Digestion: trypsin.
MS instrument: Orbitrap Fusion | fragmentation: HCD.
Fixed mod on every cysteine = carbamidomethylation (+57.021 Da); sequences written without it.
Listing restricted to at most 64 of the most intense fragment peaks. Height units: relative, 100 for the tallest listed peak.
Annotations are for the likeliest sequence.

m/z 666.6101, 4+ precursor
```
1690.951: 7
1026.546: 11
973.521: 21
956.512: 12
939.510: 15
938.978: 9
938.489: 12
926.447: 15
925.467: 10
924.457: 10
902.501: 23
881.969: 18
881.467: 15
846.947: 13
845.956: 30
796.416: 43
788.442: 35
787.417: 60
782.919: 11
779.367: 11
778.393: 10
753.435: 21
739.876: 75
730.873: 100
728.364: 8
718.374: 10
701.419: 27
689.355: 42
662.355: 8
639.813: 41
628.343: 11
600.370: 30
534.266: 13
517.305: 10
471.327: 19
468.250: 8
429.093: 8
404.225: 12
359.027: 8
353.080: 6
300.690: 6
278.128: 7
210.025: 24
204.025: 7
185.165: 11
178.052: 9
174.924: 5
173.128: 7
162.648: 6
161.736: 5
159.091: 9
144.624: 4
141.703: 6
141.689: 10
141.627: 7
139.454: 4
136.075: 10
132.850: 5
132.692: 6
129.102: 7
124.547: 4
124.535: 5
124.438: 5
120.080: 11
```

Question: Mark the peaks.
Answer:
- 471.327: y4
- 600.370: y5 +E
- 300.690: y5²⁺
- 701.419: y6 +T
- 788.442: y7 +S
- 902.501: y8 +N
- 973.521: y9 +A
- 753.435: b6
- 939.510: b7 +W
- 1026.546: b8 +S
- 639.813: b10²⁺ +HD
- 689.355: b11²⁺ +V
- 739.876: b12²⁺ +T
- 796.416: b13²⁺ +I
- 845.956: b14²⁺ +V
- 881.467: b15²⁺ +A
- 938.489: b16²⁺ +N
- 956.512: y9-NH3
- 730.873: b12-H2O²⁺
- 787.417: b13-H2O²⁺
- 662.355: precursor-NH3⁴⁺
- 136.075: imm(Y)
- 159.091: imm(W)
- 881.969: b15²⁺ iso1

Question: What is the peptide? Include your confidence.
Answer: VR[+6.0201]YTQVWSHDVTIVANSTEASR[+6.0201]K[+4.0251]
Confidence in the match: 99%

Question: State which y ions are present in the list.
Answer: y4, y5, y6, y7, y8 and y9.

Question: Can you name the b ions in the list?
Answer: b6, b7, b8, b10, b11, b12, b13, b14, b15 and b16.